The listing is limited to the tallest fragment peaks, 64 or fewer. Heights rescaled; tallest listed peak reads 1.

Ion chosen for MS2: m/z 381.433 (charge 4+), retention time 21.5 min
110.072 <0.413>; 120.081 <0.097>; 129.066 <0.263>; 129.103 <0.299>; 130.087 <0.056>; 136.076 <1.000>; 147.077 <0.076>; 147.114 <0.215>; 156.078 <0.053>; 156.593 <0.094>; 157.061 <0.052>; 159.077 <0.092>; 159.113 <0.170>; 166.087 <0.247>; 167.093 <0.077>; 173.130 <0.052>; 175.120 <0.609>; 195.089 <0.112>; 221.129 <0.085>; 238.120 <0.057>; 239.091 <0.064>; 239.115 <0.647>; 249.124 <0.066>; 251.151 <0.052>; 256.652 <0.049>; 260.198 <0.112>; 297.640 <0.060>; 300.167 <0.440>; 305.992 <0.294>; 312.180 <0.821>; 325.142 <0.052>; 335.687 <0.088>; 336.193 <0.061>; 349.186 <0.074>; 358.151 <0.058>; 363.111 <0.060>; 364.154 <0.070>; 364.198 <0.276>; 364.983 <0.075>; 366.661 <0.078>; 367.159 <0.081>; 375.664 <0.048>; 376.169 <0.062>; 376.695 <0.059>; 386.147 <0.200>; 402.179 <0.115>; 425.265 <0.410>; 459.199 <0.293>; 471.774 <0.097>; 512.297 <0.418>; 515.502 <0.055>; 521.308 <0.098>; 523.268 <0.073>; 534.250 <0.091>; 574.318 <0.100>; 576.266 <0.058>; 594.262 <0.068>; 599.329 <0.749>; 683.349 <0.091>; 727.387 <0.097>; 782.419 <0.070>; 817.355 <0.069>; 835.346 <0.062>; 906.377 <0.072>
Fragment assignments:
* 110.072 = Imm-H
* 129.066 = int. GA
* 136.076 = Imm-Y
* 156.593 = y2^2+
* 159.077 = int. AS
* 175.120 = y1
* 239.115 = b2
* 251.151 = int. LH
* 256.652 = y4^2+
* 300.167 = y5^2+
* 312.180 = y2
* 335.687 = y6^2+
* 358.151 = int. HYG
* 364.198 = y7^2+
* 402.179 = b3
* 425.265 = y3
* 459.199 = b4
* 512.297 = y4
* 599.329 = y5
* 727.387 = y7
* 835.346 = b8-H2O
* 906.377 = b9-H2O
Putative peptide: THYGYSSGASSLHR (firm, 99%)
Mods: none | Molecular formula: C65H95N21O22 | Calculated monoisotopic mass: 1521.6961 Da | Matched intensity: 64% | From protein: Dipeptidase 1 (DPEP1, P16444) | Organism: Homo sapiens | Stretches of unproven order: T1-H2, Y5-S7

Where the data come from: Taxon: Homo sapiens. Protease for the digest: trypsin. MS/MS fragmentation: HCD.